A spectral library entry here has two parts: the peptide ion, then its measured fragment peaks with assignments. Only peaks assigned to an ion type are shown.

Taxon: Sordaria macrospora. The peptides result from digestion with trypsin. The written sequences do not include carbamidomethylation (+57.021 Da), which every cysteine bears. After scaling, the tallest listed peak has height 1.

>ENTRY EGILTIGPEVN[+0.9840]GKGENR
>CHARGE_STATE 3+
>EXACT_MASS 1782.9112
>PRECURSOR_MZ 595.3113
m/z: 127.086, intensity: 0.07, label: internal-GP-CO
m/z: 155.082, intensity: 0.11, label: internal-GP
m/z: 169.061, intensity: 0.08, label: b2-H2O
m/z: 175.119, intensity: 0.04, label: y1
m/z: 187.071, intensity: 0.29, label: b2
m/z: 187.144, intensity: 0.24, label: internal-LT-CO
m/z: 197.128, intensity: 0.09, label: internal-LT-H2O
m/z: 199.107, intensity: 0.04, label: internal-PE-CO
m/z: 215.139, intensity: 0.13, label: internal-LT
m/z: 227.102, intensity: 0.13, label: internal-PE
m/z: 272.162, intensity: 0.09, label: a3
m/z: 282.145, intensity: 0.06, label: b3-H2O
m/z: 284.123, intensity: 0.27, label: internal-GPE
m/z: 289.161, intensity: 0.16, label: y2
m/z: 300.155, intensity: 0.28, label: b3
m/z: 310.212, intensity: 0.04, label: internal-ILT-H2O
m/z: 326.170, intensity: 0.05, label: internal-PEV
m/z: 328.224, intensity: 0.02, label: internal-ILT
m/z: 383.191, intensity: 0.12, label: internal-GPEV
m/z: 385.244, intensity: 0.05, label: internal-GILT
m/z: 388.188, intensity: 0.04, label: y7++
m/z: 395.227, intensity: 0.05, label: b4-H2O
m/z: 437.722, intensity: 0.05, label: y8++
m/z: 441.199, intensity: 0.04, label: internal-PEVN[+0.9840]
m/z: 475.225, intensity: 0.14, label: y4
m/z: 493.237, intensity: 0.02, label: y9-H2O++
m/z: 496.277, intensity: 0.15, label: b5-H2O
m/z: 498.222, intensity: 0.04, label: internal-PEVN[+0.9840]G
m/z: 550.770, intensity: 0.26, label: y10++
m/z: 579.279, intensity: 0.68, label: y11++
m/z: 603.320, intensity: 0.03, label: y5
m/z: 635.823, intensity: 0.18, label: y12++
m/z: 660.342, intensity: 0.48, label: y6
m/z: 686.348, intensity: 0.16, label: y13++
m/z: 742.888, intensity: 0.09, label: y14++
m/z: 757.359, intensity: 0.03, label: y7-H2O
m/z: 758.336, intensity: 0.05, label: y7-NH3
m/z: 775.368, intensity: 1.00, label: y7
m/z: 799.438, intensity: 0.02, label: y15++
m/z: 856.421, intensity: 0.05, label: y8-H2O
m/z: 874.438, intensity: 0.35, label: y8
m/z: 1003.477, intensity: 0.14, label: y9
m/z: 1100.531, intensity: 0.14, label: y10
m/z: 1139.537, intensity: 0.14, label: y11-H2O
m/z: 1157.559, intensity: 0.31, label: y11
P(correct): 0.99